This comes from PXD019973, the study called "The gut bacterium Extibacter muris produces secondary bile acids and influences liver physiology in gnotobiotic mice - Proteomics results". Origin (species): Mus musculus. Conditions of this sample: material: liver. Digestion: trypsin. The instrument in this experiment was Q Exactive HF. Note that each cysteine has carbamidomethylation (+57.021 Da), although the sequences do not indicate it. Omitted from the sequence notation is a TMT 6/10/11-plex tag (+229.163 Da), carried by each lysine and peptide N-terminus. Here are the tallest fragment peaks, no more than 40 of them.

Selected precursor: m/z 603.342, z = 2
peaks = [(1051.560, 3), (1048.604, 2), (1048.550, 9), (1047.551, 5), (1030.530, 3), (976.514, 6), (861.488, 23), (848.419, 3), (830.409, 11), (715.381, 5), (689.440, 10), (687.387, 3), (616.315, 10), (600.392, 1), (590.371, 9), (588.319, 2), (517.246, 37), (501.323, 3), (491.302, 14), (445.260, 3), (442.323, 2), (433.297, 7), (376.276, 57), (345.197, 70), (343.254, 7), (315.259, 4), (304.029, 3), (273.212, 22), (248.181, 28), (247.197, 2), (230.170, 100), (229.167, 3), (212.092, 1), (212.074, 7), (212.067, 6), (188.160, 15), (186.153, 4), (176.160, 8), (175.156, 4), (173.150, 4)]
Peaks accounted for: 376.276 y1 | 491.302 y2 | 590.371 y3 | 689.440 y4 | 861.488 y6 | 345.197 b1 | 517.246 b3 | 616.315 b4 | 715.381 b5 | 830.409 b6 | 588.319 a4 | 687.387 a5 | 230.170 whole tag
Call: N[Deamidated]GDVVDK
Chance of being right: 99%
Theoretical neutral mass: 1204.6705 Da; Bond coverage: 5 of 6; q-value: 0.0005; Taxon: Mus musculus; Neutral mass: 1204.669 Da; Stretches of unproven order: G2-D3